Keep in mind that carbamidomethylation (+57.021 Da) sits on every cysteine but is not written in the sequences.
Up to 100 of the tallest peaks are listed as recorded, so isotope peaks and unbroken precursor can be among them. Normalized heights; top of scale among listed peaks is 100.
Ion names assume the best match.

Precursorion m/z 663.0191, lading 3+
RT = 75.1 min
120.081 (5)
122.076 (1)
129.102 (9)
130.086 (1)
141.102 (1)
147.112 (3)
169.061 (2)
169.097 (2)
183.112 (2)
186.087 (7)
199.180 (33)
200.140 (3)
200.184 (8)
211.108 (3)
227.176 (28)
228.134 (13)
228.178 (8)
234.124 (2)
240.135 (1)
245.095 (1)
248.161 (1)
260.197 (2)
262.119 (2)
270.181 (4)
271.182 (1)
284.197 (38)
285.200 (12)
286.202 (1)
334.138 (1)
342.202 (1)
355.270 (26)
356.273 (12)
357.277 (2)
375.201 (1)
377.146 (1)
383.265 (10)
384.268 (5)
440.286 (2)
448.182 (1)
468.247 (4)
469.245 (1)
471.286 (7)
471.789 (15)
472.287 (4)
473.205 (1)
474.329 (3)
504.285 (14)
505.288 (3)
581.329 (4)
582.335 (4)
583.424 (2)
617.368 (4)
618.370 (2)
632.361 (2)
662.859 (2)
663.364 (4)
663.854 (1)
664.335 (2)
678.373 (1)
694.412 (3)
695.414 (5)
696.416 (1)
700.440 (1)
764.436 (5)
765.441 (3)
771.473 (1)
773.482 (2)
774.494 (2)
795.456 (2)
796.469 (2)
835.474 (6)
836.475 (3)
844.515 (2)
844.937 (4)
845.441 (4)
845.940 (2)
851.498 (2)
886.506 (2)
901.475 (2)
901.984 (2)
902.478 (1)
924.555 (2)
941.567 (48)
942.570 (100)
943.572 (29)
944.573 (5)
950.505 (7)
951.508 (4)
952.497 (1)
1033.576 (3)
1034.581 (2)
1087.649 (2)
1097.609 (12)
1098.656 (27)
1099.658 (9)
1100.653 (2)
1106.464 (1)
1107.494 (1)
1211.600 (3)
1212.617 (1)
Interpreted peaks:
- 147.112: y1 +K
- 260.197: y2 +I
- 678.373: y11^2+
- 844.937: y14^2+ +GFE
- 901.475: y15^2+ +I
- 186.087: b2 +AN
- 129.102: y1-18
- 130.086: y1-17
- 355.270: y3-18
- 169.061: b2-17
- 120.081: imm. F
- 356.273: y3-18 iso1
- 357.277: y3-18 iso2
- 845.441: y14^2+ iso1
- 845.940: y14^2+ iso2
- 901.984: y15^2+ iso1
- 902.478: y15^2+ iso2
Proposed peptide: ANIGFEHMFEEVPIIIK [90%]
Elemental formula: C93H143N21O25S; Theoretical neutral mass: 1986.0285 Da; Precursor error: +3.5 ppm; Matched intensity: 13%; Bonds covered: 5 of 16; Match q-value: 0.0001; Precursor neutral mass: 1986.035 Da
Probable second peptide in the scan: LIGVPAALDLITK, 2+, precursor 662.42. Ions: b2 227.176, y2 248.161, b3 284.197, b4 383.265, y4 474.329, y8 844.515, y9 941.567

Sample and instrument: Sample species: Scophthalmus maximus. The sample: material: liver lipid droplets; time: 48 hours post-injection; treatment: PBS injection (control). Digested with trypsin. The peptide ions were fragmented by HCD; the mass spectrometer was Q Exactive HF.